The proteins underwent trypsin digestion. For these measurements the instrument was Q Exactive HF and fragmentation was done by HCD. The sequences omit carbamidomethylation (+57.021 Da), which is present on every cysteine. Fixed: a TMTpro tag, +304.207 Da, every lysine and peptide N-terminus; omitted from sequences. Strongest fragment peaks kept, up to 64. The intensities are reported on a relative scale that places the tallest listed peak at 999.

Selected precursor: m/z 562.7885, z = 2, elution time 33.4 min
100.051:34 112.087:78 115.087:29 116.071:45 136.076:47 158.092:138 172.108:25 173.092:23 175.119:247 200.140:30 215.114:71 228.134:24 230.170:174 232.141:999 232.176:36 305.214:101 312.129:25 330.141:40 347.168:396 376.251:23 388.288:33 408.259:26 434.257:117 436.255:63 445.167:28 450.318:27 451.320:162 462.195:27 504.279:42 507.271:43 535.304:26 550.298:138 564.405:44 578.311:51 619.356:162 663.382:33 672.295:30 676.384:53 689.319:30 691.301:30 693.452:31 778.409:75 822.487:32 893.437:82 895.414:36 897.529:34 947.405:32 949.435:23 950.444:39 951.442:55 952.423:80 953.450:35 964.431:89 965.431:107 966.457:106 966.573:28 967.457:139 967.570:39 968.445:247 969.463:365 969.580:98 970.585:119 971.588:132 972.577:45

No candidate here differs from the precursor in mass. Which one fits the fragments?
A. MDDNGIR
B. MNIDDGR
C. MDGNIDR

Option B. The matched b and y ions number 4 for A, 10 for B and 4 for C.

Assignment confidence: 0.99
Peak annotations: y2 232.141, y3 347.168, y1 175.119, b2 550.298, y1-NH3 158.092, tag ion 305.214, b5 893.437, R-NH3 immonium 112.087, b4 778.409, y2-NH3 215.114, b1 436.255, y3-NH3 330.141, b3 663.382, int NI-CO 200.140, y6 689.319, y6-NH3 672.295, y4-NH3 445.167, y4 462.195, a1 408.259, int NI 228.134